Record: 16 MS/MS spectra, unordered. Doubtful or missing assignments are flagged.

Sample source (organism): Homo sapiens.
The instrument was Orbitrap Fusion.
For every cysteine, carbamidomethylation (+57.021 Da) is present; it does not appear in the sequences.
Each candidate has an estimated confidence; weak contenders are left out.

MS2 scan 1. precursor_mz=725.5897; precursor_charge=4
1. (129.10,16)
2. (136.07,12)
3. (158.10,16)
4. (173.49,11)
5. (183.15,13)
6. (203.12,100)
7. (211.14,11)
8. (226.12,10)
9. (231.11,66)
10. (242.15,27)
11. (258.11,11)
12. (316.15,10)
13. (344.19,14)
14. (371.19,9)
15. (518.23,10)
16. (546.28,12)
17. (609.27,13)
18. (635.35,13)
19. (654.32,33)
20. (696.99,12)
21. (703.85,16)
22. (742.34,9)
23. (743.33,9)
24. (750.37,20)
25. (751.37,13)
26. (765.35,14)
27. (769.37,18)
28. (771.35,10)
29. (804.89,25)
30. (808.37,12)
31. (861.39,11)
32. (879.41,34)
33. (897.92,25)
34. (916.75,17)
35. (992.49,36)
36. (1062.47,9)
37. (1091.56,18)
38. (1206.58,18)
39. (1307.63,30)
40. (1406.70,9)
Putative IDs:
#1 MVIQGPSS[Phospho]PQGEAMVTDVLEDQK[Label:13C(6)15N(2)]EGR[Label:13C(6)15N(4)] (moderate)
#2 MVIQGPS[Phospho]SPQGEAMVTDVLEDQK[Label:13C(6)15N(2)]EGR[Label:13C(6)15N(4)] (very low)
Protein: TP53-binding protein 1 (TP53BP1, Q12888)
Peak assignments for the leading candidate:
m/z 242.15: y2
m/z 371.19: y3
m/z 635.35: y5
m/z 750.37: y6
m/z 879.41: y7
m/z 992.49: y8
m/z 1091.56: y9
m/z 546.28: y9++
m/z 1206.58: y10
m/z 1307.63: y11
m/z 654.32: y11++
m/z 1406.70: y12
m/z 703.85: y12++
m/z 769.37: y13++
m/z 804.89: y14++
m/z 897.92: y16++
m/z 231.11: b2
m/z 344.19: b3
m/z 861.39: y7-H2O
m/z 203.12: a2
m/z 226.12: internal PQ
m/z 258.11: internal GEA
m/z 316.15: internal VTD
m/z 751.37: y6 isotope

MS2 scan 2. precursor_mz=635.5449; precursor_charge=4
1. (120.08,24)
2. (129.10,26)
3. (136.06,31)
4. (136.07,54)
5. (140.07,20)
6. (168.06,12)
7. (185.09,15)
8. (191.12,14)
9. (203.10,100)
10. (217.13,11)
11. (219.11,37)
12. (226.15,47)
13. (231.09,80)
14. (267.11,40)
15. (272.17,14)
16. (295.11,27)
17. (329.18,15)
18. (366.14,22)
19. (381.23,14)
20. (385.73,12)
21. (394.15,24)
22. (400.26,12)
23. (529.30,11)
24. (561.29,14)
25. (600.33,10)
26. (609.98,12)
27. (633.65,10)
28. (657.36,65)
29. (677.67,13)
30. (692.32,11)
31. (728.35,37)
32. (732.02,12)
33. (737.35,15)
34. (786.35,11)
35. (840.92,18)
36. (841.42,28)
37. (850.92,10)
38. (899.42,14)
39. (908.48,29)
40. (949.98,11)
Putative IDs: unidentified

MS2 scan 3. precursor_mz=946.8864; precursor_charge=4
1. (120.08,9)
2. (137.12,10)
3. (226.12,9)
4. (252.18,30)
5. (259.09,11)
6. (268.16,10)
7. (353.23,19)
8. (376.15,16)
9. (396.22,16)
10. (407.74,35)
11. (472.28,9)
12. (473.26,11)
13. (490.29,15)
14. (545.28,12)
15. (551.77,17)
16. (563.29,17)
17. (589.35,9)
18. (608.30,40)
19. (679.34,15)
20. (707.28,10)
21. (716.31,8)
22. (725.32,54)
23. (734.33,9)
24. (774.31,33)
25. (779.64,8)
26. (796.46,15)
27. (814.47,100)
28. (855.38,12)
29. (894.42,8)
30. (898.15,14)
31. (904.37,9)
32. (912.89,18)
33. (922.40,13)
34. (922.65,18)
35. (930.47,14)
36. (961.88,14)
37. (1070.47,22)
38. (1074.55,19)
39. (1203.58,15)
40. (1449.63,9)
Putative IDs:
#1 TR[Label:13C(6)15N(4)]QPDAK[Label:13C(6)15N(2)]DGDS[Phospho]YDPYDFS[Phospho]DTEEEMPQVHTPK[Label:13C(6)15N(2)] (moderate)
#2 TR[Label:13C(6)15N(4)]QPDAK[Label:13C(6)15N(2)]DGDS[Phospho]YDPYDFSDT[Phospho]EEEMPQVHTPK[Label:13C(6)15N(2)] (very low)
Protein: DNA replication licensing factor MCM3 (MCM3, P25205)
Peak assignments for the leading candidate:
m/z 252.18: y2
m/z 353.23: y3
m/z 490.29: y4
m/z 589.35: y5
m/z 814.47: y7
m/z 407.74: y7++
m/z 473.26: y8++
m/z 1074.55: y9
m/z 1203.58: y10
m/z 268.16: b2
m/z 396.22: b3
m/z 608.30: b5
m/z 679.34: b6
m/z 930.47: b8
m/z 551.77: b10++
m/z 774.31: b13++
m/z 904.37: b15++
m/z 961.88: b16++
m/z 137.12: y1-H2O
m/z 472.28: y4-H2O
m/z 796.46: y7-H2O
m/z 1070.47: y18-H3PO4++
m/z 1449.63: b13-H3PO4
m/z 725.32: b13-H3PO4++
m/z 855.38: b15-H3PO4++
m/z 912.89: b16-H3PO4++
m/z 922.40: p-H3PO4++++
m/z 226.12: internal QP
m/z 259.09: internal EE
m/z 376.15: internal YDP
m/z 563.29: internal PQVHT
m/z 120.08: F immonium
m/z 922.65: p-H3PO4++++ isotope

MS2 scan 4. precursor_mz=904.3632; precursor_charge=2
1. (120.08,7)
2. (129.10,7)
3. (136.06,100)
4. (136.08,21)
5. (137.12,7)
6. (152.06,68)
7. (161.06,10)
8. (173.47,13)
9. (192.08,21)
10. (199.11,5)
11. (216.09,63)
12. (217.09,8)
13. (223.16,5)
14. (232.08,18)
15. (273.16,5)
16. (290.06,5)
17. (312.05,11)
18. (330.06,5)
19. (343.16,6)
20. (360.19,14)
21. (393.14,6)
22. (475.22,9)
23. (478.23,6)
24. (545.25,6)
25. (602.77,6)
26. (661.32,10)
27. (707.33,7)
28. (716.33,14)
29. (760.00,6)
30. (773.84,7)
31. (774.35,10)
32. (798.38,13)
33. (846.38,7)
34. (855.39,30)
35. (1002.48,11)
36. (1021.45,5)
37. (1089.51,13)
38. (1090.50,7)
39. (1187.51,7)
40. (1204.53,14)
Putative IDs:
#1 YDGGLDSGFHSVDSGS[Phospho]K (moderate)
#2 YDGGLDSGFHSVDS[Phospho]GSK (very low)
Protein: Leucine-rich repeat and calponin homology domain-containing protein 4 (LRCH4, O75427)
Peak assignments for the leading candidate:
m/z 1187.51: y11
m/z 393.14: b4
m/z 129.10: y1-H2O
m/z 273.16: y3-H3PO4
m/z 360.19: y4-H3PO4
m/z 475.22: y5-H3PO4
m/z 661.32: y7-H3PO4
m/z 798.38: y8-H3PO4
m/z 1002.48: y10-H3PO4
m/z 1089.51: y11-H3PO4
m/z 545.25: y11-H3PO4++
m/z 1204.53: y12-H3PO4
m/z 602.77: y12-H3PO4++
m/z 716.33: y15-H3PO4++
m/z 773.84: y16-H3PO4++
m/z 855.39: p-H3PO4++
m/z 343.16: internal DGGL
m/z 120.08: F immonium
m/z 136.08: Y immonium
m/z 1090.50: y11-H3PO4 isotope

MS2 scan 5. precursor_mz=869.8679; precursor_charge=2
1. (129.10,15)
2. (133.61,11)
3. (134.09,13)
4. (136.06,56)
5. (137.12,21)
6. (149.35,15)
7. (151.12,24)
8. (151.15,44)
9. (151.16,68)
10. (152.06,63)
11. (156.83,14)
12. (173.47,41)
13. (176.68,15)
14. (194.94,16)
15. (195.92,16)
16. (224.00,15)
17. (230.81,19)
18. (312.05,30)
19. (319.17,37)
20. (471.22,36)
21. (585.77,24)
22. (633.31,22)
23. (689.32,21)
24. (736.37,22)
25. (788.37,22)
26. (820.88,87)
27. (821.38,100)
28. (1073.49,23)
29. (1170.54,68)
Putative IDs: no confident match

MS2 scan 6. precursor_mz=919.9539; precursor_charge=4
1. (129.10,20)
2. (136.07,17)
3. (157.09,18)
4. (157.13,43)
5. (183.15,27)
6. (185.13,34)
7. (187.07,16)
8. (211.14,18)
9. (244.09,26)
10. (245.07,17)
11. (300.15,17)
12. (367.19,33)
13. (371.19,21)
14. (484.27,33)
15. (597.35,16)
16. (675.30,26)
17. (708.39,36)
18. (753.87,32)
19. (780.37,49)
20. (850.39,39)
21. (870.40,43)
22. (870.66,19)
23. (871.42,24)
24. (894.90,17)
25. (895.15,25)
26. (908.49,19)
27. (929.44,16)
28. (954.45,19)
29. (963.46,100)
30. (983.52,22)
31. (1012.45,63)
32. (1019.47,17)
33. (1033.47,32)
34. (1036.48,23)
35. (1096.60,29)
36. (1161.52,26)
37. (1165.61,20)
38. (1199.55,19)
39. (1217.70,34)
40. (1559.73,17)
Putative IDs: no reliable match

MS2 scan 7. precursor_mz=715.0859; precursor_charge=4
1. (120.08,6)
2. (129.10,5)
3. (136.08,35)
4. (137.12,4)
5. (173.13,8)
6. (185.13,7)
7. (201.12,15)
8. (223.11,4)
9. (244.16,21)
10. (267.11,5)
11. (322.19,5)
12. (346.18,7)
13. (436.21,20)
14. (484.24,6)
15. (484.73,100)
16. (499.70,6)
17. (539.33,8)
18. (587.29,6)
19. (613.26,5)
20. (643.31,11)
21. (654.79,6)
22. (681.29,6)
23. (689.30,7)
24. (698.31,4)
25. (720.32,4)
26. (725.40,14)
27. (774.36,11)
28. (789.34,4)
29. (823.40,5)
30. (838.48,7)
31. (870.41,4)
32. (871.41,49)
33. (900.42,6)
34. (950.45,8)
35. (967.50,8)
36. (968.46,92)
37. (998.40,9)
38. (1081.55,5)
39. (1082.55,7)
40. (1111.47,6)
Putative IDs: none found

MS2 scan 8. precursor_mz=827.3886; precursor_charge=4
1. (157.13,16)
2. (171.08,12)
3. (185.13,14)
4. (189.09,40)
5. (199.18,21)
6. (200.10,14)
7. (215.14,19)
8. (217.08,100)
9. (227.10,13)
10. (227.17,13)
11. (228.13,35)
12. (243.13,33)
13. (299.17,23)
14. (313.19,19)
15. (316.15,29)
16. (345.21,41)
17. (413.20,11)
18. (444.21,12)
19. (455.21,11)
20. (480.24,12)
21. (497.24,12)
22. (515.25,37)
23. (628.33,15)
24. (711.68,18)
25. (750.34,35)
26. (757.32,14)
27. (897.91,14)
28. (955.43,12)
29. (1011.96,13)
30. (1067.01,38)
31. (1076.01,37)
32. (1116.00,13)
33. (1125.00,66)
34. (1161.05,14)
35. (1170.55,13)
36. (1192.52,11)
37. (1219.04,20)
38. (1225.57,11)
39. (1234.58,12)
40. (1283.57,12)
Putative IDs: not identified

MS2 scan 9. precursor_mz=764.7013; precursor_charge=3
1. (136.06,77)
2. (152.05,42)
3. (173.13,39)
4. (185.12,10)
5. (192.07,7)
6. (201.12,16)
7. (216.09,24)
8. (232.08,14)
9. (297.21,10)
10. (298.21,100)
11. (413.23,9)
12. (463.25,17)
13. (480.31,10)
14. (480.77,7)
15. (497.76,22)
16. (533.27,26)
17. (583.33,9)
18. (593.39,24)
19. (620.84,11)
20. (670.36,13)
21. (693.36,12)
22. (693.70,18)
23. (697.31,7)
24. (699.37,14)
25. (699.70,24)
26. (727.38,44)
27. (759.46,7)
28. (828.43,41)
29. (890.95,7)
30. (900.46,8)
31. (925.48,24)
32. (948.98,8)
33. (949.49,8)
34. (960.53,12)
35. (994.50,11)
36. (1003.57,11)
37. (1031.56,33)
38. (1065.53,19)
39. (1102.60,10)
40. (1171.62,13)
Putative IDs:
#1 TVIR[Label:13C(6)15N(4)]LPS[Phospho]GSGAAS[Phospho]PTGSAVDIR[Label:13C(6)15N(4)] (low)
#2 TVIR[Label:13C(6)15N(4)]LPSGS[Phospho]GAAS[Phospho]PTGSAVDIR[Label:13C(6)15N(4)] (low)
Protein: Neuroblast differentiation-associated protein AHNAK (AHNAK, Q09666)
Peak assignments for the leading candidate:
m/z 185.12: y1
m/z 298.21: y2
m/z 413.23: y3
m/z 583.33: y5
m/z 670.36: y6
m/z 727.38: y7
m/z 828.43: y8
m/z 925.48: y9
m/z 463.25: y9++
m/z 201.12: b2
m/z 480.31: b4
m/z 593.39: b5
m/z 297.21: b5++
m/z 994.50: y10-H3PO4
m/z 497.76: y10-H3PO4++
m/z 1065.53: y11-H3PO4
m/z 533.27: y11-H3PO4++
m/z 759.46: b7-H3PO4
m/z 960.53: b10-H3PO4
m/z 480.77: b10-H3PO4++
m/z 1031.56: b11-H3PO4
m/z 1102.60: b12-H3PO4
m/z 173.13: a2

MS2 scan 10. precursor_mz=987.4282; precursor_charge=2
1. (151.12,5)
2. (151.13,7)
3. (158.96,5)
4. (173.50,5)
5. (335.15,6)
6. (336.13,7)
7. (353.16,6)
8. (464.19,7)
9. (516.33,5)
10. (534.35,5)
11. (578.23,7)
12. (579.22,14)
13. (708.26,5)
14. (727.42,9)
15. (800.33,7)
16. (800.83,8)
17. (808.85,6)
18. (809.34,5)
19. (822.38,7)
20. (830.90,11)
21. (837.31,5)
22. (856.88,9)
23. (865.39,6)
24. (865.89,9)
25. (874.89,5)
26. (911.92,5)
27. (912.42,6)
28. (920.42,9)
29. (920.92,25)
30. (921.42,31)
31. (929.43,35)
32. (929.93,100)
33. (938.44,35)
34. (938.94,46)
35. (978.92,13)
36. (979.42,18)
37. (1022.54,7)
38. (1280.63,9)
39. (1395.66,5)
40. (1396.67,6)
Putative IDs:
#1 QSHQDEETGHGQRGS[Phospho]IK (high)
Backbone bonds with an ion: 1 of 16 | Protein: Sarcoplasmic reticulum histidine-rich calcium-binding protein (HRC, P23327)
Peak assignments:
m/z 353.16: b3
m/z 727.42: y7-H3PO4
m/z 1022.54: y10-H3PO4
m/z 1280.63: y12-H3PO4
m/z 1395.66: y13-H3PO4
m/z 830.90: y15-H3PO4++
m/z 335.15: b3-H2O
m/z 336.13: b3-NH3
m/z 464.19: b4-NH3
m/z 578.23: b5-H2O
m/z 579.22: b5-NH3
m/z 708.26: b6-NH3
m/z 837.31: b7-NH3
m/z 808.85: b15-H3PO4++
m/z 865.39: b16-H3PO4++
m/z 938.44: p-H3PO4++
m/z 978.92: p-NH3++
m/z 809.34: b15-H3PO4++ isotope
m/z 865.89: b16-H3PO4++ isotope
m/z 938.94: p-H3PO4++ isotope
m/z 979.42: p-NH3++ isotope
m/z 1396.67: y13-H3PO4 isotope

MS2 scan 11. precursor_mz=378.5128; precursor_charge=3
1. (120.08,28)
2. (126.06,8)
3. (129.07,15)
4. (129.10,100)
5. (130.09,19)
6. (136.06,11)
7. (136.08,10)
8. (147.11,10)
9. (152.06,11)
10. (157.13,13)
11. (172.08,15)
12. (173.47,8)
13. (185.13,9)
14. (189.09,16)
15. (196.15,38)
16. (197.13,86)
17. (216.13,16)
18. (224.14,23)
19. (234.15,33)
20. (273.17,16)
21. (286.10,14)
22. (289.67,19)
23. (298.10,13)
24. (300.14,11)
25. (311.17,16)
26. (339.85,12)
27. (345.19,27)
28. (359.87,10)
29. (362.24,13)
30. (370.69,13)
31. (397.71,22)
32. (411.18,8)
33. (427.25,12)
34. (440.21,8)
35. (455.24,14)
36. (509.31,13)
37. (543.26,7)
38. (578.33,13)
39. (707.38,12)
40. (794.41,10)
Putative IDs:
#1 QLSES[Phospho]FKSK (high)
#2 QLS[Phospho]ESFKSK (very low)
Backbone bonds with an ion: 4 of 8 | Protein: FACT complex subunit SSRP1 (SSRP1, Q08945)
Peak assignments for the leading candidate:
m/z 147.11: y1
m/z 234.15: y2
m/z 362.24: y3
m/z 509.31: y4
m/z 129.10: y1-H2O
m/z 130.09: y1-NH3
m/z 216.13: y2-H2O
m/z 578.33: y5-H3PO4
m/z 289.67: y5-H3PO4++
m/z 707.38: y6-H3PO4
m/z 794.41: y7-H3PO4
m/z 397.71: y7-H3PO4++
m/z 224.14: b2-H2O
m/z 311.17: b3-H2O
m/z 440.21: b4-H2O
m/z 120.08: F immonium

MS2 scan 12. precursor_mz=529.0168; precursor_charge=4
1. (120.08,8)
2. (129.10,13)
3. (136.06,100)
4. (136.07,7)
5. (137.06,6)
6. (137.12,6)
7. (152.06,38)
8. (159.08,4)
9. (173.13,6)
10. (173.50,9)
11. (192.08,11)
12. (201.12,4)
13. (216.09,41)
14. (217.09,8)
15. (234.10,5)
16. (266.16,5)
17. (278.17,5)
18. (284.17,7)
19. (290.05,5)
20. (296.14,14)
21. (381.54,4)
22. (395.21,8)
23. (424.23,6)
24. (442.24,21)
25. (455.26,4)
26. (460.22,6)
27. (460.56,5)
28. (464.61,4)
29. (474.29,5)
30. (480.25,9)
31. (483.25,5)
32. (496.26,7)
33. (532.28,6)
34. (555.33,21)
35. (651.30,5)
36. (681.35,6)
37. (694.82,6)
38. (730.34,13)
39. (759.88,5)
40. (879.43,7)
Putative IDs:
#1 SAHVTVSGGT[Phospho]PKGEAVLGTHK (low)
#2 SAHVTVS[Phospho]GGTPKGEAVLGTHK (low)
Protein: Nucleolar and spindle-associated protein 1 (NUSAP1, Q9BXS6)
Peak assignments for the leading candidate:
m/z 284.17: y2
m/z 442.24: y4
m/z 555.33: y5
m/z 278.17: y5++
m/z 759.88: y15++
m/z 159.08: b2
m/z 296.14: b3
m/z 395.21: b4
m/z 496.26: b5
m/z 694.82: b14++
m/z 730.34: b15++
m/z 129.10: y1-H2O
m/z 266.16: y2-H2O
m/z 424.23: y4-H2O
m/z 879.43: b10-H3PO4
m/z 681.35: b15-H3PO4++
m/z 483.25: internal PKGEA

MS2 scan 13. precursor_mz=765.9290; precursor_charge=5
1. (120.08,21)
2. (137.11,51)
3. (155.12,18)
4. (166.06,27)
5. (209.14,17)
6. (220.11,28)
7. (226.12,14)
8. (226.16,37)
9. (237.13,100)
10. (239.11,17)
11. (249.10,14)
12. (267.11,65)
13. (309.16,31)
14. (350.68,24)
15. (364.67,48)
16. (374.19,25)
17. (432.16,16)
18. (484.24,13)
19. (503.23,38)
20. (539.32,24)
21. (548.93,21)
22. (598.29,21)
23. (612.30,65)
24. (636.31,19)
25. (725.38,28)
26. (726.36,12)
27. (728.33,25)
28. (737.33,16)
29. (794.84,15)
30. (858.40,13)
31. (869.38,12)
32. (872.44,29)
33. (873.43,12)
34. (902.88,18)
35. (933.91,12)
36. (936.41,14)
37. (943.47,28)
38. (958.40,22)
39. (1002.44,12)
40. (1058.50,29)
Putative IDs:
#1 VHHEPQLS[Phospho]DK[Label:13C(6)15N(2)]VHNDAQS[Phospho]FDYDHDAFLGAEEAK[Label:13C(6)15N(2)] (very high)
Backbone bonds with an ion: 14 of 31 | Protein: Calumenin (CALU, O43852)
Peak assignments:
m/z 155.12: y1
m/z 226.16: y2
m/z 484.24: y4
m/z 612.30: y6
m/z 725.38: y7
m/z 872.44: y8
m/z 1058.50: y10
m/z 598.29: y11++
m/z 737.33: y13++
m/z 794.84: y14++
m/z 237.13: b2
m/z 374.19: b3
m/z 503.23: b4
m/z 728.33: b6
m/z 364.67: b6++
m/z 137.11: y1-H2O
m/z 902.88: y16-H3PO4++
m/z 1002.44: y18-H3PO4++
m/z 209.14: a2
m/z 226.12: internal PQ
m/z 239.11: internal HE-CO
m/z 249.10: internal HE-H2O
m/z 267.11: internal HE
m/z 120.08: F immonium
m/z 873.43: y8 isotope

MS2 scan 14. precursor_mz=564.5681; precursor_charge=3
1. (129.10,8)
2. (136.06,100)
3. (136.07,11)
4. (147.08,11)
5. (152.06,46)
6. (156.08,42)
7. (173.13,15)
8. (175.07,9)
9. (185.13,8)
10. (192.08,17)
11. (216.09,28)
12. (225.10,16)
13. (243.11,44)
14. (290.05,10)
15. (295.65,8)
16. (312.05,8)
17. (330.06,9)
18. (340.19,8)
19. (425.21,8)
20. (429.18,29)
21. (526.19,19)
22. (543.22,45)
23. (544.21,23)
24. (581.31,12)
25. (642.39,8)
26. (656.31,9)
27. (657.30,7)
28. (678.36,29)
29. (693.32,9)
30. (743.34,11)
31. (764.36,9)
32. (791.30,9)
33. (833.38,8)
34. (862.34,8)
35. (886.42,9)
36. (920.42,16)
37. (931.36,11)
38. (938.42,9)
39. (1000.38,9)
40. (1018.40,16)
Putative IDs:
#1 SSS[Phospho]PR[Label:13C(6)15N(4)]GEASSLNGESH (high)
#2 SS[Phospho]SPR[Label:13C(6)15N(4)]GEASSLNGESH (very low)
Backbone bonds with an ion: 9 of 15 | Protein: YY1-associated factor 2 (YAF2, Q8IY57)
Peak assignments for the leading candidate:
m/z 156.08: y1
m/z 243.11: y2
m/z 429.18: y4
m/z 543.22: y5
m/z 656.31: y6
m/z 743.34: y7
m/z 175.07: b2
m/z 791.30: b7
m/z 862.34: b8
m/z 225.10: y2-H2O
m/z 526.19: y5-NH3
m/z 693.32: b7-H3PO4
m/z 764.36: b8-H3PO4
m/z 931.36: b9-H2O
m/z 938.42: b10-H3PO4
m/z 1018.40: b10-H2O
m/z 147.08: a2

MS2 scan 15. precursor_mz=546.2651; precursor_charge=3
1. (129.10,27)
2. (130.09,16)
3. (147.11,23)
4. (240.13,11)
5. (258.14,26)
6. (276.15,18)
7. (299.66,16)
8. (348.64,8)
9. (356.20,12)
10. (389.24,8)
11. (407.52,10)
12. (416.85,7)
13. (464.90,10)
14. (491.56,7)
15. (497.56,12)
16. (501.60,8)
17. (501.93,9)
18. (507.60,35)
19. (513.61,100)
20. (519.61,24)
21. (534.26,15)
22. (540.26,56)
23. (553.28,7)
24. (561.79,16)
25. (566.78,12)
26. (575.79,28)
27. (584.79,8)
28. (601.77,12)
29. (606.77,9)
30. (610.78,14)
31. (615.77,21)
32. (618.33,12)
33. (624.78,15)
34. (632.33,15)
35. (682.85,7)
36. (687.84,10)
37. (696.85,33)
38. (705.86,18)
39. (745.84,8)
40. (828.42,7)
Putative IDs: none found

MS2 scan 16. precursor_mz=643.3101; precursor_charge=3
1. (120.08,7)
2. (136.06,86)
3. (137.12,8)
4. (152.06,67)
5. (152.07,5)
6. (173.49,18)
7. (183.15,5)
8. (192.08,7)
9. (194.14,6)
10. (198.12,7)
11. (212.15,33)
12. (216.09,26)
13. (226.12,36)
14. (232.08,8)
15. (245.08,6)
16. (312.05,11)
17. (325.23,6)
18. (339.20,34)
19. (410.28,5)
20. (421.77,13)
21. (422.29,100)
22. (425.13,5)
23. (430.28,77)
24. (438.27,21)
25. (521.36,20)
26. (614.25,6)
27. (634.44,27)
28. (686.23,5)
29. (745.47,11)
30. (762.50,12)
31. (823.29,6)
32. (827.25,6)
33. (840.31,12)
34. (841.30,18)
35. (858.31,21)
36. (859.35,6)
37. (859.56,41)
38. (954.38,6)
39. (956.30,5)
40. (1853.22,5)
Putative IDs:
#1 ATNES[Phospho]EDEIPQLVPIGK[Label:13C(6)15N(2)] (moderate)
#2 AT[Phospho]NESEDEIPQLVPIGK[Label:13C(6)15N(2)] (very low)
Protein: Ribosomal L1 domain-containing protein 1 (RSL1D1, O76021)
Peak assignments for the leading candidate:
m/z 212.15: y2
m/z 325.23: y3
m/z 422.29: y4
m/z 521.36: y5
m/z 634.44: y6
m/z 762.50: y7
m/z 859.56: y8
m/z 430.28: y8++
m/z 827.25: b7
m/z 137.12: y1-H2O
m/z 194.14: y2-H2O
m/z 745.47: y7-NH3
m/z 421.77: y8-NH3++
m/z 614.25: b6-H3PO4
m/z 858.31: b8-H3PO4
m/z 198.12: internal PQ-CO
m/z 226.12: internal PQ
m/z 245.08: internal ED
m/z 339.20: internal IPQ
m/z 438.27: internal PQLV